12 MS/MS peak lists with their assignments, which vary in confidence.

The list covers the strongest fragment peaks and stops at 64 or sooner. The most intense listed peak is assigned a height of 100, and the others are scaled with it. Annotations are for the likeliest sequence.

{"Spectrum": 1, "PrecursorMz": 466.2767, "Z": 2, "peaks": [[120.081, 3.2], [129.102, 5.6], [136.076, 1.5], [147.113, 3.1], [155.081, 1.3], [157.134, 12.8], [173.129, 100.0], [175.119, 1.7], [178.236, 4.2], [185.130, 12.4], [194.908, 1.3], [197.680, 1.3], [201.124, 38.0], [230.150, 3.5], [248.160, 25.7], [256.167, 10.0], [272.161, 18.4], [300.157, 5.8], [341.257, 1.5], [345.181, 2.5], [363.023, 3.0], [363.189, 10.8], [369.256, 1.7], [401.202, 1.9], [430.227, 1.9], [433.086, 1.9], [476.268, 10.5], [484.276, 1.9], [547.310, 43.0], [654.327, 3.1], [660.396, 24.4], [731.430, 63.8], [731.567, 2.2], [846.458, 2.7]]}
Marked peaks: no ion series assigned
Best match: no peptide assigned
Measured neutral mass: 930.539 Da

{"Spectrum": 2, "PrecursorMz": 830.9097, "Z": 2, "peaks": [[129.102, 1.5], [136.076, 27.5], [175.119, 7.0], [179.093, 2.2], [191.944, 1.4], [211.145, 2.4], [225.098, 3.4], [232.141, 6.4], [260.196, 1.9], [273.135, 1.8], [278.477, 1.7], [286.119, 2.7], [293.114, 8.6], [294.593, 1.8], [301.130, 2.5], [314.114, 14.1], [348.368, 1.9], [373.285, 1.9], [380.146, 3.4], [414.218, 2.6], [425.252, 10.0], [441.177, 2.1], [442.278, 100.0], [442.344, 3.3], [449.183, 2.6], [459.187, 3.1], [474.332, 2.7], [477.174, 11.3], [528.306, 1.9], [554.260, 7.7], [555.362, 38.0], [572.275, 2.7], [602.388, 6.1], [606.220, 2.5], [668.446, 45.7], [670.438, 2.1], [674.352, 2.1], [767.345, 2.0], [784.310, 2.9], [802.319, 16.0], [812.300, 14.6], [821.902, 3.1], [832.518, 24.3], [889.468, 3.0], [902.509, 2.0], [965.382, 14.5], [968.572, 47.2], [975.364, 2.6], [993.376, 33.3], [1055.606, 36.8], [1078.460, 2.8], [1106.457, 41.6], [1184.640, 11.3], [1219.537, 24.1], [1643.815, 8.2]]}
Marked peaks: no ion series assigned
Best match: not identified
Measured neutral mass: 1659.805 Da

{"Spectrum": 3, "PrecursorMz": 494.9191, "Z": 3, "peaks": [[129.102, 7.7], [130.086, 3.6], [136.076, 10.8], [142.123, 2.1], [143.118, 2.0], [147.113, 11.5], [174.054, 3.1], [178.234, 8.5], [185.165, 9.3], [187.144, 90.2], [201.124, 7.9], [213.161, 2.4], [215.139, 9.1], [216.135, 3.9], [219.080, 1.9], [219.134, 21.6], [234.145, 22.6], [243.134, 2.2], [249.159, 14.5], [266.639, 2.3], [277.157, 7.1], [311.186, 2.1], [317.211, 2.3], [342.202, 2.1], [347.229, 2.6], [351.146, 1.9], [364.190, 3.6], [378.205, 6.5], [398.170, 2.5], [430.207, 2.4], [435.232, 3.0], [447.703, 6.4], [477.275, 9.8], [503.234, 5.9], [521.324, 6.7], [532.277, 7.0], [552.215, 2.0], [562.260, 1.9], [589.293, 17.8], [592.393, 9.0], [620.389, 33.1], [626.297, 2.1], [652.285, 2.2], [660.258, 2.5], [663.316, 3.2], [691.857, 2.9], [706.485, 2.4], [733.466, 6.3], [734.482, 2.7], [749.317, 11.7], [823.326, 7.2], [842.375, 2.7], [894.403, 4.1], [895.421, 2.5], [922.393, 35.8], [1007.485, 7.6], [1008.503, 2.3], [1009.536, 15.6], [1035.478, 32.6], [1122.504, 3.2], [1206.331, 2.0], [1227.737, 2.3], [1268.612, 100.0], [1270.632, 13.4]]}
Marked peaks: y1 147.113; y2 234.145; y3 347.229; y8 1009.536; y11 1268.612; b2 215.139; y1-H2O 129.102; y1-NH3 130.086; y2-H2O 216.135; y11-NH3 2+ 626.297; a2 187.144; internal VL-CO 185.165; internal IS 201.124; internal VL 213.161; immonium Y 136.076
Best match: TISGDERDYVLSK, probability 0.80; or something else, probability 0.20
Measured neutral mass: 1481.735 Da

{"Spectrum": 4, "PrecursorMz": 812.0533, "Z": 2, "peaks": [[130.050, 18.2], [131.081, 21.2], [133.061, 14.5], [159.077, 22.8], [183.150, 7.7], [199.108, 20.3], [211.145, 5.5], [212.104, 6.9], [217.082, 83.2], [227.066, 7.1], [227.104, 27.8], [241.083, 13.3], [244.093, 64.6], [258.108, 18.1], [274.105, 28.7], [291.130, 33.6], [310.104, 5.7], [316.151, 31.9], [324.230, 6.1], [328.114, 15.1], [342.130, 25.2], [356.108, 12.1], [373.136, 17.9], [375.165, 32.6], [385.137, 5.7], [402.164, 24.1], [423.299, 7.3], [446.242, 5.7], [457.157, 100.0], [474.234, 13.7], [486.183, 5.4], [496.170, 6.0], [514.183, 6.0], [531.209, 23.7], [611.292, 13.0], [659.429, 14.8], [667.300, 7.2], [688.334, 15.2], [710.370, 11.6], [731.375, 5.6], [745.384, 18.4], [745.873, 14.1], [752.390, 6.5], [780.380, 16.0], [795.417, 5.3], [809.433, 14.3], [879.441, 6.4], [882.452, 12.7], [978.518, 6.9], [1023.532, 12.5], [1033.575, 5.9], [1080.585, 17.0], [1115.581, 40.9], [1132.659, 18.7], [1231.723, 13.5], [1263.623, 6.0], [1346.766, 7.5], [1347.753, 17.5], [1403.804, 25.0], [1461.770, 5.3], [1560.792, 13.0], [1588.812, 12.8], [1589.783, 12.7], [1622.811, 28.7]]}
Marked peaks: no ion series assigned
Best match: not identified
Measured neutral mass: 1622.092 Da

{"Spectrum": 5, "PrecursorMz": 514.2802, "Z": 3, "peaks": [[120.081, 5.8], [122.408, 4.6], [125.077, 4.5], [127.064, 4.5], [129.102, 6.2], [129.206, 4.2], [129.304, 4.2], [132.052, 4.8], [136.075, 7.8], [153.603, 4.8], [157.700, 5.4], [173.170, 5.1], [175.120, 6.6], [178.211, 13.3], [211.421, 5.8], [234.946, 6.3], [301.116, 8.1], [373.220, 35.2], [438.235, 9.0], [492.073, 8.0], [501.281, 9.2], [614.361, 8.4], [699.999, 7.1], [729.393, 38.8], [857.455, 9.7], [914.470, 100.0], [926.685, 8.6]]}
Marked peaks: y1 175.120; b3 373.220; b5 501.281
Best match: LMKGANATGVPGAPTR, probability 0.55; or something else, probability 0.45
Measured neutral mass: 1539.819 Da

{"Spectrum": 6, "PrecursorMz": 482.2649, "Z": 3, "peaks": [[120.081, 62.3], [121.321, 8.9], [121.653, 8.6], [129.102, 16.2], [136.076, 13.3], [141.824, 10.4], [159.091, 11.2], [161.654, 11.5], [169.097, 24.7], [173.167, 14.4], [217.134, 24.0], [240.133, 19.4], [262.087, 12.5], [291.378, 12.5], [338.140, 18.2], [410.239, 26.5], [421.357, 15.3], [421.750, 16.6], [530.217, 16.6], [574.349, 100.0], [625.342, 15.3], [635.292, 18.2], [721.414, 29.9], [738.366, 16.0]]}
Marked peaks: no ion series assigned
Best match: not identified
Measured neutral mass: 1443.773 Da

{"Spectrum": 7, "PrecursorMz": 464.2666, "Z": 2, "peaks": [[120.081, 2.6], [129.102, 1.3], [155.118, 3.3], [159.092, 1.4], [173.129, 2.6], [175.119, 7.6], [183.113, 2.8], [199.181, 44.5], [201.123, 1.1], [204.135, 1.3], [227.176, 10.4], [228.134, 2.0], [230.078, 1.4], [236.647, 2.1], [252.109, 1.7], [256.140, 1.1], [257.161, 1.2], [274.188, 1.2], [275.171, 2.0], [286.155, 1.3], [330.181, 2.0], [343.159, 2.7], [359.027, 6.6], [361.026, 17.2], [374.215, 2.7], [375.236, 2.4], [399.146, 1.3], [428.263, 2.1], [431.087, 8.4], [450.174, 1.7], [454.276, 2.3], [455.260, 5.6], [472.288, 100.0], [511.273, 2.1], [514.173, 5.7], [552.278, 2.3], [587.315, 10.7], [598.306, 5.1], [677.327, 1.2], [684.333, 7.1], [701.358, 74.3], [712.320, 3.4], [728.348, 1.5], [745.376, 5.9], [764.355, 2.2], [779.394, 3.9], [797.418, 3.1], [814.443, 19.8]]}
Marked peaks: y1 175.119; y2 274.188; y3 375.236; y4 472.288; y4 2+ 236.647; y5 587.315; y6 701.358; y7 814.443; b2 227.176; y2-NH3 257.161; y4-H2O 454.276; y4-NH3 2+ 228.134; y6-NH3 684.333; y7-NH3 797.418; a2 199.181; prec-H2O 2+ 455.260; internal TV-CO 173.129; internal TV-H2O 183.113; internal TV 201.123; internal ND 230.078; internal LND 343.159
Best match: LLNDPTVR, probability 0.99
Molecular formula: C40H70N12O13 | Theoretical neutral mass: 926.5185 Da | Cleavages seen: 7 of 7 | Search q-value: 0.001 | Species: Trichoplusia ni | Measured neutral mass: 926.519 Da | Order not fixed by the main ion series: none

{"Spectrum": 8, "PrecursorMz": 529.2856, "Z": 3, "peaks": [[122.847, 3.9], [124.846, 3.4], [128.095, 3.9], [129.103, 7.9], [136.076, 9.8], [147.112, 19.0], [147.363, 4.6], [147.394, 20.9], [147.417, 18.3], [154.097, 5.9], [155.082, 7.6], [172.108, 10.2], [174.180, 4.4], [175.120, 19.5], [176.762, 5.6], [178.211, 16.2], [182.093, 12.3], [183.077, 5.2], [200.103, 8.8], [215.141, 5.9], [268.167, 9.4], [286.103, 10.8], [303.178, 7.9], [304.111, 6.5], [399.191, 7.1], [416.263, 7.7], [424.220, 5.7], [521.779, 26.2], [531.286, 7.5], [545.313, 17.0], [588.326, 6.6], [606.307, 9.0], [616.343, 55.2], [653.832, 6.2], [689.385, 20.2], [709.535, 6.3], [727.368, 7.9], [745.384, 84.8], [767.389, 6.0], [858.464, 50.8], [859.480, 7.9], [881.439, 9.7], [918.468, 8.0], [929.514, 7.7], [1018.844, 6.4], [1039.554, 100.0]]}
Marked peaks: no ion series assigned
Best match: no peptide assigned
Measured neutral mass: 1584.835 Da

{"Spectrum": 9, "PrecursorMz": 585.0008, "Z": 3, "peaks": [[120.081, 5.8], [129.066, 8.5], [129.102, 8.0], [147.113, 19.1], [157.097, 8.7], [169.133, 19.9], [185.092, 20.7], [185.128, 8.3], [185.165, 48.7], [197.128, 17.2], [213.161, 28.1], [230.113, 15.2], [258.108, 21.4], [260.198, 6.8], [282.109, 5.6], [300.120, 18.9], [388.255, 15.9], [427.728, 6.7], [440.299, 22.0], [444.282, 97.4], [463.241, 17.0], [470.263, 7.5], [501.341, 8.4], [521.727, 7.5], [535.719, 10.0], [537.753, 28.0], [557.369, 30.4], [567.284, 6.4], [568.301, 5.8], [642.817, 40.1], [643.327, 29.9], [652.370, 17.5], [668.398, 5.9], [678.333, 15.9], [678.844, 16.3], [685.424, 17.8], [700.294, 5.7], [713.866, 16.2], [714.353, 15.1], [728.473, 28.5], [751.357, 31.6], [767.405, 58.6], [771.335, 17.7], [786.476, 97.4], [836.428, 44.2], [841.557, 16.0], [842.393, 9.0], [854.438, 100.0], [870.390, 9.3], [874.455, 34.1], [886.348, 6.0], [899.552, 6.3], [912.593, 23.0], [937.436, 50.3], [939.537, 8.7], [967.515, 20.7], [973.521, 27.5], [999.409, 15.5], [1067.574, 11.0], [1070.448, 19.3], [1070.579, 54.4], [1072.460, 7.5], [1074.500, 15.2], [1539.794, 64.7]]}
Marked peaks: y1 147.113; y2 260.198; y4 444.282; y5 557.369; y6 685.424; y7 786.476; y8 899.552; b4 440.299; b6 652.370; b7 767.405; b8 854.438; b8 2+ 427.728; b9 967.515; y1-H2O 129.102; y6-NH3 668.398; b8-H2O 836.428
Best match: LRGLPDDSLTQLPSIK, probability 0.99
Molecular formula: C77H133N21O25 | Theoretical neutral mass: 1751.9781 Da | Cleavages seen: 10 of 15 | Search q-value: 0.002 | Species: Trichoplusia ni | Measured neutral mass: 1751.981 Da | Order not fixed by the main ion series: L1-L4, P5-D6, P13-S14

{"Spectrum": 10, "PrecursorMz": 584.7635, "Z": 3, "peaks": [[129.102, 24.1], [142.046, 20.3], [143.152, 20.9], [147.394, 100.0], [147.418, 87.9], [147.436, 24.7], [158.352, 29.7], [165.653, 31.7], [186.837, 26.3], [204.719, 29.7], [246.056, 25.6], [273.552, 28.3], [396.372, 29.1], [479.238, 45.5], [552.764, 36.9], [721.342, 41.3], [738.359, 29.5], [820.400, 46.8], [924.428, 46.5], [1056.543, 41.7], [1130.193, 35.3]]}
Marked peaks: no ion series assigned
Best match: no reliable match
Measured neutral mass: 1751.269 Da

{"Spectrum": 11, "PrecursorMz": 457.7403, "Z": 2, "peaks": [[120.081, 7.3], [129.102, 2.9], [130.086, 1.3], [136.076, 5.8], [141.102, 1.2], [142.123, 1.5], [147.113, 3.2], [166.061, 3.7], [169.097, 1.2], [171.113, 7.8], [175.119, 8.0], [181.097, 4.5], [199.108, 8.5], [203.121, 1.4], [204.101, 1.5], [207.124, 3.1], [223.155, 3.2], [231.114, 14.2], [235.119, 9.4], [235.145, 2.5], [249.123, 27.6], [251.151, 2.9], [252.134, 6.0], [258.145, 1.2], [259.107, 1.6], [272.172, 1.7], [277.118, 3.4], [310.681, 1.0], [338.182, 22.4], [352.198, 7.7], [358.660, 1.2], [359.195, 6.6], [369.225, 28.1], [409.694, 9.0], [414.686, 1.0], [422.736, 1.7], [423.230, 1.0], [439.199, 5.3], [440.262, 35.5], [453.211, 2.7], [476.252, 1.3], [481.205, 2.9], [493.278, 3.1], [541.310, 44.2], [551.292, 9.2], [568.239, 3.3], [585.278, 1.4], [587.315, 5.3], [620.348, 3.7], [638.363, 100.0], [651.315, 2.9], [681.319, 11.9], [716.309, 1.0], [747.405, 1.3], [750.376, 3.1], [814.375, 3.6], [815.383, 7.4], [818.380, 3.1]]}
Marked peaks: y1 175.119; y2 272.172; y3 369.225; y4 440.262; y5 541.310; y6 638.363; b2 277.118; y3-NH3 352.198; y6-H2O 620.348; y6-H2O 2+ 310.681; b2-H2O 259.107; a2 249.123; internal AP-CO 141.102; internal AP 169.097; internal PT-CO 171.113; internal PT-H2O 181.097; internal PT 199.108; immonium F 120.081
Best match: EFPTAPPR, probability 0.95
Molecular formula: C42H63N11O12 | Theoretical neutral mass: 913.4658 Da | Cleavages seen: 6 of 7 | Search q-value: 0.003 | Measured neutral mass: 913.466 Da | Order not fixed by the main ion series: E1-F2

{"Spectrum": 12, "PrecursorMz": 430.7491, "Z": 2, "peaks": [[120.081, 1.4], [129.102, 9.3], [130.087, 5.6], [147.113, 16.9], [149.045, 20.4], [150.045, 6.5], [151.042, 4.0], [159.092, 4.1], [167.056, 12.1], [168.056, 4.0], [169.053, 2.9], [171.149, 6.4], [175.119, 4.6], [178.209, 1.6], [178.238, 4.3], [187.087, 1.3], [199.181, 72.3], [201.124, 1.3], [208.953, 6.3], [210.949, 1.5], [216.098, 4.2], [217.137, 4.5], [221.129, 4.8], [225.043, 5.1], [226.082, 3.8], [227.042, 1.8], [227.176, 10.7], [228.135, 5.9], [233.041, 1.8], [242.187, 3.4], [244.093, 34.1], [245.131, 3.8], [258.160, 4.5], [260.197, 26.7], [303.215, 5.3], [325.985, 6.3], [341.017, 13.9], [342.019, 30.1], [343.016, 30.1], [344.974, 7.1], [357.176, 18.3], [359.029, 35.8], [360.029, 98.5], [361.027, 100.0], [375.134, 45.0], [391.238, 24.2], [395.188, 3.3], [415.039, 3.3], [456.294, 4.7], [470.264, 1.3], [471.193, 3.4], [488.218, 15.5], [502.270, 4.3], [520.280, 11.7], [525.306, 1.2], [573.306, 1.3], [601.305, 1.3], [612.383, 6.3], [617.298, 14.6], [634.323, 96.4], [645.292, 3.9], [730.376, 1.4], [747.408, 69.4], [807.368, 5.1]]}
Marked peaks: y1 147.113; y2 260.197; y3 391.238; y4 520.280; y5 634.323; y6 747.408; b2 227.176; b4 470.264; b5 601.305; y1-H2O 129.102; y1-NH3 130.087; y2-H2O 242.187; y4-H2O 502.270; y5-NH3 617.298; y6-NH3 730.376; a2 199.181; a5 573.306; internal LNE 357.176; internal NEM 375.134; internal LNEM 488.218
Best match: LLNEMLK, probability 0.85; or IINEMIK, probability 0.10
Leucine and isoleucine cannot be told apart here.
Molecular formula: C38H69N9O11S | Theoretical neutral mass: 859.4837 Da | Cleavages seen: 6 of 6 | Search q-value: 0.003 | Measured neutral mass: 859.484 Da | Order not fixed by the main ion series: none

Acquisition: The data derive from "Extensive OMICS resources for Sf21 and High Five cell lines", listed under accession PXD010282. Organisms in this study: Spodoptera frugiperda and Trichoplusia ni. The peptides come from proteins digested with trypsin. Multiply charged fragments may be listed at their singly charged m/z, since the data were charge-deconvoluted.